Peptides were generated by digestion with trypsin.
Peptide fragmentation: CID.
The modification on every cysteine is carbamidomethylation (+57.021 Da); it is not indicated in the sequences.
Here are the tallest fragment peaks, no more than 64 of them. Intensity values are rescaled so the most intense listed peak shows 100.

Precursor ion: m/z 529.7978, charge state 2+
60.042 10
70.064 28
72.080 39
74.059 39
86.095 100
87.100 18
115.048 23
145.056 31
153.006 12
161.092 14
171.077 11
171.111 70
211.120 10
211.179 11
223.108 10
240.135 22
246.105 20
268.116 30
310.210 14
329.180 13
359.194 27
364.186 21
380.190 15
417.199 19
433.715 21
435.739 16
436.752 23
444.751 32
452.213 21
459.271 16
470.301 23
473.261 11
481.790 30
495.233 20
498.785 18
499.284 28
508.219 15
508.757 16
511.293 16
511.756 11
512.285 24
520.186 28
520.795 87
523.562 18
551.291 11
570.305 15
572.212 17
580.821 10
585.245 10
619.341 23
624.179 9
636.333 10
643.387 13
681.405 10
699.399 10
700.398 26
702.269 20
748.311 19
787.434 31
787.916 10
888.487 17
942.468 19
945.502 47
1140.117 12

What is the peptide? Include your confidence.
IGTSGLAVNAR (confidence 0.90)

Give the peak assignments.
mz,ion
72.080,imm. V
74.059,imm. T
86.095,imm. L/I
171.111,b2
246.105,GTS internal
329.180,SGLA internal
359.194,b4
435.739,y9-H2O++
444.751,y9++
459.271,y4
473.261,y10++
511.293,b6-H2O
520.795,precursor-H2O++
643.387,y6
681.405,b8-H2O
699.399,b8
700.398,y7
787.434,y8
888.487,y9
945.502,y10

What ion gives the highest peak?
Peak m/z 86.095 -> imm. L/I: the immonium ion of leucine or isoleucine.

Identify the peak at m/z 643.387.
At m/z 643.387: y6, corresponding to the last 6 residues (LAVNAR), charge 1+.